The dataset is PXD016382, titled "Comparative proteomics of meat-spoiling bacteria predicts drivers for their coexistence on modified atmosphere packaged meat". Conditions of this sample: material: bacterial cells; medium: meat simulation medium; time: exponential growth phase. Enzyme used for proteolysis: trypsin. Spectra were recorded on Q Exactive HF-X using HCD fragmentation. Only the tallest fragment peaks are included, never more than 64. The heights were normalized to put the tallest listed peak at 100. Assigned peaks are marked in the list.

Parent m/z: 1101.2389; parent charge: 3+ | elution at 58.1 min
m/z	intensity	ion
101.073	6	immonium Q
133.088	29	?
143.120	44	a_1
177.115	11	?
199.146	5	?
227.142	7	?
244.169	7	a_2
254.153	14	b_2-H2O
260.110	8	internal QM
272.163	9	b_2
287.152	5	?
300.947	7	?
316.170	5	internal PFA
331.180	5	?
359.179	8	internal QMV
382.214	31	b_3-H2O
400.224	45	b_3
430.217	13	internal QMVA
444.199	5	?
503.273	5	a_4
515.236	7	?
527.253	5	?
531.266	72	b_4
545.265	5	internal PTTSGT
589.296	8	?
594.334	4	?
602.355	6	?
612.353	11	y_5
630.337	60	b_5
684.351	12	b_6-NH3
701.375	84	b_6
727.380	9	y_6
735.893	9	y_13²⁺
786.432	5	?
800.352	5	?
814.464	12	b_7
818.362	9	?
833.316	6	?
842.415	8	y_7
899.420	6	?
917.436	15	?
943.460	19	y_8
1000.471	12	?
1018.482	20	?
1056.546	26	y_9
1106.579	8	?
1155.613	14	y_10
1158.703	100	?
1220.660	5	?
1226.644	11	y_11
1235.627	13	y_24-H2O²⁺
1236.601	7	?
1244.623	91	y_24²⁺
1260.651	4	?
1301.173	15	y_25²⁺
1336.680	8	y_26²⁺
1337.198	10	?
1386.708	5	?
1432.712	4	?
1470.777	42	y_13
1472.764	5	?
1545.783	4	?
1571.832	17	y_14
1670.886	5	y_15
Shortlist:
#1 (cam)-LTQMVAIPTTSGTGSEVTPFAVITDDQTHVK 0.75
#2 another sequence or form 0.25
Neutral mass: 3300.695 Da